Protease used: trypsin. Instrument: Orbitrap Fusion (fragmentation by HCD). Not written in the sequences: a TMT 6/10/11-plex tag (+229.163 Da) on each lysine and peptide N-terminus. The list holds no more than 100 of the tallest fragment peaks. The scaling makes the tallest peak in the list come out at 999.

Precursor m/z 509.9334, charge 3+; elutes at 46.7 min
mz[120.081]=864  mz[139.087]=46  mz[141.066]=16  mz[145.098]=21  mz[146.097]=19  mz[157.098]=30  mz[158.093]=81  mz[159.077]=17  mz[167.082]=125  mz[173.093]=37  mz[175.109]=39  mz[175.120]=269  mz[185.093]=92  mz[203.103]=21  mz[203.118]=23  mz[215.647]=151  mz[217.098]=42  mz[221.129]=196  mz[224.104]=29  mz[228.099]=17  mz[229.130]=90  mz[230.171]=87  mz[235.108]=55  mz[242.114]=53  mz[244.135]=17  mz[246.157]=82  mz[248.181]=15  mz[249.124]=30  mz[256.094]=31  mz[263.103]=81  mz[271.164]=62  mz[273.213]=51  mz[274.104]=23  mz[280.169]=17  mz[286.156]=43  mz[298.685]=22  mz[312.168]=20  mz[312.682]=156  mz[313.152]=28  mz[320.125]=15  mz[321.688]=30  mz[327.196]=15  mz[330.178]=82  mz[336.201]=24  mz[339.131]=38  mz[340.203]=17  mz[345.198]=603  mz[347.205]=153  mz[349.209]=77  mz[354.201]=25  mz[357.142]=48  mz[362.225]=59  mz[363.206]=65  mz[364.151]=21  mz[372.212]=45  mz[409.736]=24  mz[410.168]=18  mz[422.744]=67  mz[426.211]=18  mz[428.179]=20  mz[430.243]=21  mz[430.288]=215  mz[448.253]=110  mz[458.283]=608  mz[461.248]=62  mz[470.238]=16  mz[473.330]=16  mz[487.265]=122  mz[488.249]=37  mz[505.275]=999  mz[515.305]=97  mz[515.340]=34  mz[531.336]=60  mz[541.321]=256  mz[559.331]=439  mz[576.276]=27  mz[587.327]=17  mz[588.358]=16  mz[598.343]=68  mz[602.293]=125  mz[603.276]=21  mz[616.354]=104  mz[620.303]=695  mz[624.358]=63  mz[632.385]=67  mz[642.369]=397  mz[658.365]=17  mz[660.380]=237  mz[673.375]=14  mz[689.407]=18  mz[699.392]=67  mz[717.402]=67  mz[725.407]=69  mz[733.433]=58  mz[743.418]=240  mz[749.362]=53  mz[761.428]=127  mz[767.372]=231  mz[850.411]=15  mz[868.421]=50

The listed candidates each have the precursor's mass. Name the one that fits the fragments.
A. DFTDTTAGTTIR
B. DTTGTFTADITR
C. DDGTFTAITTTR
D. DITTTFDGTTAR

Option D. Matched b and y ions by option: 2 for A, 2 for B, 2 for C and 13 for D.

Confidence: secure
Peak annotations: immonium F 120.081; int. GT-H2O 141.066; int. TA-CO 145.098; y1-NH3 158.093; int. GT 159.077; int. TA 173.093; int. TT-CO 175.109; y1 175.120; int. TT-H2O 185.093; int. TT 203.103; int. TF-CO 221.129; y2-NH3 229.130; intact tag 230.171; int. FD-CO 235.108; y5-H2O++ 244.135; y2 246.157; int. TF 249.124; int. DGT-H2O 256.094; int. FD 263.103; int. DGT 274.104; int. FDG 320.125; y3-NH3 330.178; b1 345.198; y3 347.205; int. TFD 364.151; y4-H2O 430.243; a2 430.288; y4 448.253; b2 458.283; y5-H2O 487.265; y5-NH3 488.249; y5 505.275; a3 531.336; b3-H2O 541.321; b3 559.331; y6-H2O 602.293; y6-NH3 603.276; y6 620.303; a4 632.385; b4-H2O 642.369; b4 660.380; a5 733.433; b5-H2O 743.418; y7-H2O 749.362; b5 761.428; y7 767.372; y8-H2O 850.411; y8 868.421